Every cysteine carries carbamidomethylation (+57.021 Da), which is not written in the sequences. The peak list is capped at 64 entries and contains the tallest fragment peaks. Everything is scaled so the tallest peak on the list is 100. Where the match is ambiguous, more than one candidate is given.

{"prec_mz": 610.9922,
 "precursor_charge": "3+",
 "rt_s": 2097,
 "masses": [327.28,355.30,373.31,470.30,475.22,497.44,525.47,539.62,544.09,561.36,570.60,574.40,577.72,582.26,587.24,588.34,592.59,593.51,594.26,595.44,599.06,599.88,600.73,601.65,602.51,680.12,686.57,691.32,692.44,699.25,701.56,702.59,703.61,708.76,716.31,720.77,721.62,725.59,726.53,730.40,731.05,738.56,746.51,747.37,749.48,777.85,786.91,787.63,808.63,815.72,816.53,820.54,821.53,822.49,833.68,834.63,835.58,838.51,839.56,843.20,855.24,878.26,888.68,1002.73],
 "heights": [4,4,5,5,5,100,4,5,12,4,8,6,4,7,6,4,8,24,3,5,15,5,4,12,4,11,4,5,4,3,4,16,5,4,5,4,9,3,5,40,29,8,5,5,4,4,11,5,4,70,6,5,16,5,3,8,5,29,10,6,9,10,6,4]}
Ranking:
1. SNGITHIDYKDVDLLK - confident
Formula: C81H131N21O27
Calculated mass: 1829.9523 Da
Precursor error: +1.3 ppm
Explained intensity: 39%
Bonds covered: 5 of 15
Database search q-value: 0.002
Observed mass: 1829.955 Da
Termini: one end was not made by the enzyme
Order taken from the database: S1-N2, G3-T5, H6-D8, Y9-K10, D11-D13, L14-K16
Matched peaks: 373.31 = y3, 497.44 = y8 2+, 544.09 = y14 3+, 680.12 = y11 2+, 702.59 = y6, 703.61 = y6 M+1, 815.72 = y14 2+, 838.51 = b8, 839.56 = b8 M+1

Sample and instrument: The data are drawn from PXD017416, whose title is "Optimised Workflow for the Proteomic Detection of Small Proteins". Biological source: Bacillus subtilis subsp. subtilis str. 168. Experimental condition: strain: 168 trp+; material: cells (intracellular proteins); extract: Arg-C digest; method: LTQ Orbitrap Elite, CID. Fragmentation type: CID. Fragment tolerance: 0.5 m/z.